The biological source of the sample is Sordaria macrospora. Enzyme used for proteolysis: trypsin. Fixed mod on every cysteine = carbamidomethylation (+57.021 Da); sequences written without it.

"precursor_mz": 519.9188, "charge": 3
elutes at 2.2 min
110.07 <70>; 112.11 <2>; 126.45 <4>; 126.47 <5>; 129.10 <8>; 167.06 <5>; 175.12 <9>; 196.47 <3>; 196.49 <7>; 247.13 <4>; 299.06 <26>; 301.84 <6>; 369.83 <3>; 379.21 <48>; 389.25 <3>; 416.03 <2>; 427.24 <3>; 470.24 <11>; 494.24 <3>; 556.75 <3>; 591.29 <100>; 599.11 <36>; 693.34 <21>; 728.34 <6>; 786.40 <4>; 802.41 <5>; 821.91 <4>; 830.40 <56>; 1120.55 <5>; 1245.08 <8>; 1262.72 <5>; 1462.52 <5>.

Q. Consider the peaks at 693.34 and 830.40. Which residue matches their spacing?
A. That is a gap of 137.06, so it matches histidine (H) (residue mass 137.06).

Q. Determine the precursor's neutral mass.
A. Using (m/z − 1.00728) × 3, the mass is 1556.735 Da.

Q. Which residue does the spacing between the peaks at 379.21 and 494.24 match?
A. The interval measures 115.03 and matches aspartate (D), residue mass 115.03.

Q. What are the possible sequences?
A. GVNRHEHHPDFGR [99%]

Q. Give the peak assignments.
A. imm(H) at 110.07, a2 at 129.10, y1 at 175.12, y3 at 379.21, b4 at 427.24, y4 at 494.24, y5 at 591.29, b6 at 693.34, y6 at 728.34, a7 at 802.41, b7 at 830.40

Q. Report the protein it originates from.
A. beta-galactosidase (SMACR_06980, A0A8S8ZLJ7), residues 336 to 348.